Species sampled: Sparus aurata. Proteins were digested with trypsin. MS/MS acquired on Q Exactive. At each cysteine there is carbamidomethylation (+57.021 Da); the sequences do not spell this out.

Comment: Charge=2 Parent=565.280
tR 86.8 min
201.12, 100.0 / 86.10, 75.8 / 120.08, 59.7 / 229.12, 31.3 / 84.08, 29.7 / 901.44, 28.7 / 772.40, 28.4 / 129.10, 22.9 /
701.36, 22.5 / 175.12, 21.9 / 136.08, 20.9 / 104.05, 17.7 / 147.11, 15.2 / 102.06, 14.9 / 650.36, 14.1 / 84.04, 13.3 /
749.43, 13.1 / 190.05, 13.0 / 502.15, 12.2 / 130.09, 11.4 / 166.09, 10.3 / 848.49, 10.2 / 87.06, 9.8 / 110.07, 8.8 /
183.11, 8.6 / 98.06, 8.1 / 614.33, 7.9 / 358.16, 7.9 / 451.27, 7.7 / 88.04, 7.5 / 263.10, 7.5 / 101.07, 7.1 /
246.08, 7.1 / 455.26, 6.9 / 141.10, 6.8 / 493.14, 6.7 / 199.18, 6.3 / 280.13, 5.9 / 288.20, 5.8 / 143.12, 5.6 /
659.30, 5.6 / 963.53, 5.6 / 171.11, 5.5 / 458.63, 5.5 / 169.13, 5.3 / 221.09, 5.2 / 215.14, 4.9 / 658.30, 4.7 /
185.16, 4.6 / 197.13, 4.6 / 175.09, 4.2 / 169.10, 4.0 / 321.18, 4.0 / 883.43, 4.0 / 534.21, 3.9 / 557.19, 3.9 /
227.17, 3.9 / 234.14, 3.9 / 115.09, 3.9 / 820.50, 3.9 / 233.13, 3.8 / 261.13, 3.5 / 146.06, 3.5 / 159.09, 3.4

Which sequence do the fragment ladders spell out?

Neutral mass 1128.545 Da (precursor m/z 565.280, 2+).

For the y series, read from the C-terminus and start from water plus a proton (19.018):
y1 175.12: +156.10 = R
y2 288.20: +113.08 = L/I
y3 451.27: +163.07 = Y
y4 614.33: +163.06 = Y
y5 701.36: +87.03 = S
y6 772.40: +71.04 = A
y7 901.44: +129.04 = E
Step from the last y ion to MH+: 228.11 = maybe D + L/I, or E + V, or M + P; order not shown

From a start of one proton (1.007), the b ions read from the N-terminal end:
b2 229.12: +228.11 = maybe D + L/I, or E + V, or M + P; order not shown
b3 358.16: +129.04 = E

Together the steps give [228.11]EASYYLR, with each open stretch written as its mass. Any L could be I.

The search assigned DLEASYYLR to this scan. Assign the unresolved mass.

The gap of 228.11 is DL, calculated 228.111.
Total: 1128.545 Da calculated, 1128.545 Da from the precursor.

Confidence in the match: almost certain, 99%
Labelled peaks: 84.04 E-H2O immonium, 86.10 L/I immonium, 88.04 a1, 102.06 E immonium, 136.08 Y immonium, 175.12 y1, 201.12 a2, 229.12 b2, 288.20 y2, 358.16 b3, 451.27 y3, 614.33 y4, 701.36 y5, 772.40 y6, 883.43 y7-H2O, 901.44 y7